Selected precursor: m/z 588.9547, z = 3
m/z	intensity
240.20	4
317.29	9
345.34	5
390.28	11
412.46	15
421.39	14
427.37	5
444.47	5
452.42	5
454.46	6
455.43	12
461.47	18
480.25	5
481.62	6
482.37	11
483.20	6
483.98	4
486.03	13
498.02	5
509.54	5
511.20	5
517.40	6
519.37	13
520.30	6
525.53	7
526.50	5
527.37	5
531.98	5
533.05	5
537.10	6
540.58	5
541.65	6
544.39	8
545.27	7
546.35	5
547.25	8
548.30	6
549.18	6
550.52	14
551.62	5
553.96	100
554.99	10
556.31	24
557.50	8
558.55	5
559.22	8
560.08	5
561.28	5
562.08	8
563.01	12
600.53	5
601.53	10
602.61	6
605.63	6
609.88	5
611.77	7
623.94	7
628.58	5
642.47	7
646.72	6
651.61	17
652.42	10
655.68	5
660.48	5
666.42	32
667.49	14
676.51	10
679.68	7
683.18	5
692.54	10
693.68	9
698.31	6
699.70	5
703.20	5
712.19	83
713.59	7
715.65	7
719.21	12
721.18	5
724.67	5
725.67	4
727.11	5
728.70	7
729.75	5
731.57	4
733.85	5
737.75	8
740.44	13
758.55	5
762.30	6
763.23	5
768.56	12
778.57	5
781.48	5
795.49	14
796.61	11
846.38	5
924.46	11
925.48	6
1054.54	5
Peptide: [Carbamidomethyl]-RIQEKEEEFENTR
Reliability: 30%
Also possible: RIQEKE[Carbamidomethyl]EEFENTR (prob. 20%); RIQEK[Carbamidomethyl]EEEFENTR (prob. 5%); RIQE[Carbamidomethyl]KEEEFENTR (prob. 5%); another sequence or form (prob. 40%)
Measured neutral mass: 1763.842 Da
What each peak is (top candidate): 390.28: y3+, 412.46: b6-H2O++, 421.39: b6++, 427.37: a3+, 455.43: b3+, 486.03: b7++, 519.37: y4+, 520.30: y4+ isotope, 550.52: b8++, 623.94: b9++, 666.42: y5+, 667.49: y5+ isotope, 795.49: y6+, 924.46: y7+, 925.48: y7+ isotope

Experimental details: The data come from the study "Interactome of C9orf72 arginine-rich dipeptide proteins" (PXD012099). The sample under study is from Drosophila melanogaster. Conditions of this sample: material: brain (adult neurons); genotype: elavGS-driven polyPR (90-100 repeats) with GSTAP tag; treatment: bait: polyPR; extract: tandem affinity purification (GSTAP). The proteins underwent trypsin digestion. Instrument and fragmentation method: LTQ Orbitrap Velos, CID. MS2 resolution: low (0.5 m/z tolerance).